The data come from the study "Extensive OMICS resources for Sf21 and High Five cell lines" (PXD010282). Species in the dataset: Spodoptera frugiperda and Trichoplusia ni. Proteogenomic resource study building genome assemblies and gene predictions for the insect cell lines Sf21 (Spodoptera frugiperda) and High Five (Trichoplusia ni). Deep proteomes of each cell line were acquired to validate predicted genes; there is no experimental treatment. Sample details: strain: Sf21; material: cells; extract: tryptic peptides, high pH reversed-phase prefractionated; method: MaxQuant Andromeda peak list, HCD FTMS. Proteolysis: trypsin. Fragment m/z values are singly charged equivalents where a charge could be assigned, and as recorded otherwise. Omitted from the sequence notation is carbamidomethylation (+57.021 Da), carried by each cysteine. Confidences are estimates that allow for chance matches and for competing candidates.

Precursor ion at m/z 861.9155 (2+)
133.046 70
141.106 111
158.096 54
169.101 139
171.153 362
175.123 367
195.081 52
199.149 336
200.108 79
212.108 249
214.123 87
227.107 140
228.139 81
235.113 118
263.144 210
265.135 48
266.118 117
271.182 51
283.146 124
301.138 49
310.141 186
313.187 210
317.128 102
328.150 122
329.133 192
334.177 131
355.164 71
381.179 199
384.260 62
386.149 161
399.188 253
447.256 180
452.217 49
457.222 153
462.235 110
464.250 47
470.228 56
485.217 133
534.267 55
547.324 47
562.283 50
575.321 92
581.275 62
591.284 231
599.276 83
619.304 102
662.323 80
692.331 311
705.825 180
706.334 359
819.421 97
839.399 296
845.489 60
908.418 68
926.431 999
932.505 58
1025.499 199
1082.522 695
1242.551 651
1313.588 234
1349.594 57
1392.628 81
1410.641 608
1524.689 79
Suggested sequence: VVNPACGVSFTGGSSGAR (99%)
PTMs: only the fixed ones | Calculated monoisotopic mass: 1721.8155 Da | Matched intensity: 49% | Backbone bonds with an ion: 11 of 17 | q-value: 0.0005 | Observed mass: 1721.816 Da
Marked peaks: 313.187 = b3+ | 317.128 = internal-CGV | 334.177 = internal-VSF | 386.149 = internal-PACG | 464.250 = b5-NH3+ | 485.217 = internal-PACGV | 534.267 = y6+ | 591.284 = y7+ | 692.331 = y8+ | 705.825 = y15++ | 839.399 = y9+ | 908.418 = y10-H2O+ | 926.431 = y10+ | 1025.499 = y11+ | 1082.522 = y12+ | 1242.551 = y13+ | 1313.588 = y14+ | 1392.628 = y15-H2O+ | 1410.641 = y15+ | 1524.689 = y16+